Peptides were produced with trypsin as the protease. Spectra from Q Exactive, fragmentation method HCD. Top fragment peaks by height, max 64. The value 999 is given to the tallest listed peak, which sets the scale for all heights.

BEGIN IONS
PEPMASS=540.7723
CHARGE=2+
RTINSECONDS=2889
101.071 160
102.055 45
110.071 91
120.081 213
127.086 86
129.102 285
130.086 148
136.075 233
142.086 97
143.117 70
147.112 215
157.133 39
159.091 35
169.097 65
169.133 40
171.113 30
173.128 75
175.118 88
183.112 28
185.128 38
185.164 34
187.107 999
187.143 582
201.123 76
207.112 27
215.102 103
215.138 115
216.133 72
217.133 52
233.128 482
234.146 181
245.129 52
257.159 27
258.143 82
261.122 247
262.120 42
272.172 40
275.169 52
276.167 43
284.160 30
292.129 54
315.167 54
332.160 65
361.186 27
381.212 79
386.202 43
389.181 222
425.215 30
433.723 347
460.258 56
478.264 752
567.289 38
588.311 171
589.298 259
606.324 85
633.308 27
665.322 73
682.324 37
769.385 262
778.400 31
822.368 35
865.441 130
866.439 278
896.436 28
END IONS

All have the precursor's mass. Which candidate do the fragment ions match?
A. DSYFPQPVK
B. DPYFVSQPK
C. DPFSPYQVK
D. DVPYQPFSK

Chosen: D (DVPYQPFSK).

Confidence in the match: 99%
Explained peaks: 101.071: Q immonium, 120.081: F immonium, 129.102: y1-H2O+, 130.086: y1-NH3+, 136.075: Y immonium, 147.112: y1+, 187.107: a2+, 215.102: b2+, 216.133: y2-H2O+, 217.133: internal PF-CO, 233.128: internal PY-CO, 234.146: y2+, 245.129: internal PF, 261.122: internal PY, 284.160: a3+, 292.129: internal YQ, 332.160: internal PFS, 381.212: y3+, 389.181: internal PYQ, 433.723: y7++, 460.258: y4-H2O+, 478.264: y4+, 588.311: y5-H2O+, 589.298: y5-NH3+, 606.324: y5+, 769.385: y6+, 866.439: y7+